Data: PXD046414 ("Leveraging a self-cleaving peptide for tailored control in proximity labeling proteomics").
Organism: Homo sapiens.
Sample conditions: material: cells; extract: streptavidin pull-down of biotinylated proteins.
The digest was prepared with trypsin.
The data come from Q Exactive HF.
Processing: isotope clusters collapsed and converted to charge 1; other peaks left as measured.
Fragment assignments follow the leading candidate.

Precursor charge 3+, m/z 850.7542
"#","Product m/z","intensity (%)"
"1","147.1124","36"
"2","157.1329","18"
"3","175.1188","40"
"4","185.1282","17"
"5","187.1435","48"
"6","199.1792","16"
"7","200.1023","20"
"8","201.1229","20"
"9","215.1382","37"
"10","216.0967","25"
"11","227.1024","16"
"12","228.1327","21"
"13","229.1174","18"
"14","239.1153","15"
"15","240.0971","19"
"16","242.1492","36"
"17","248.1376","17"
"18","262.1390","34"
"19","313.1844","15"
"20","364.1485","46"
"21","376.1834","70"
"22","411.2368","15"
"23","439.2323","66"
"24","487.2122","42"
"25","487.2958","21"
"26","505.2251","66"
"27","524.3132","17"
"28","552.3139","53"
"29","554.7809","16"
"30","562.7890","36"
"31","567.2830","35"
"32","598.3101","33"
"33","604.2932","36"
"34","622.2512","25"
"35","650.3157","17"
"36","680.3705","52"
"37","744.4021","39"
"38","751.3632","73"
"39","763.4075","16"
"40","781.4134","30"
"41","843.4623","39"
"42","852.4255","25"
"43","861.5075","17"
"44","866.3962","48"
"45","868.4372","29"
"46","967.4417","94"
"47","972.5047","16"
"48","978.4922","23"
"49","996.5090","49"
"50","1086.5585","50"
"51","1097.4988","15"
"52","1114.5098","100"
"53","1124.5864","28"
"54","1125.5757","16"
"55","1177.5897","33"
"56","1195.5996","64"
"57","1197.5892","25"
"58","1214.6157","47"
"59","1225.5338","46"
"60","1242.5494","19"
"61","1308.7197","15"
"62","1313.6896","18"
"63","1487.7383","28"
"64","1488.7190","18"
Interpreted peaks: y1 = 147.1124 | y2 = 262.1390 | y3 = 376.1834 | y4 = 505.2251 | y5 = 604.2932 | y6 = 751.3632 | y7 = 866.3962 | y8 = 967.4417 | y9 = 1114.5098 | y10 = 1242.5494 | b2 = 201.1229 | b4 = 439.2323 | b5 = 552.3139 | b6 = 680.3705 | b7 = 781.4134 | b8 = 868.4372 | b9 = 996.5090 | b10 = 1124.5864 | b10++ = 562.7890 | b11 = 1195.5996 | b11++ = 598.3101 | y4-H2O = 487.2122 | y10-NH3 = 1225.5338 | b7-H2O = 763.4075 | b9-H2O = 978.4922 | b11-H2O = 1177.5897 | a4 = 411.2368 | int. AL-CO = 157.1329 | int. AL = 185.1282 | int. QA = 200.1023 | int. SQ = 216.0967 | int. VE = 229.1174 | int. TH = 239.1153 | int. IQ = 242.1492 | int. QAL = 313.1844 | int. FTD = 364.1485
First choice: ISTHIQTSQQALQFTDFVENDK, confident, 99%
PTMs: none
Formula: C111H172N30O39
Monoisotopic mass: 2549.2398 Da
Precursor mass error: +0.4 ppm
Cleavages seen: 19 of 21
Taxon: Homo sapiens
Observed mass: 2549.241 Da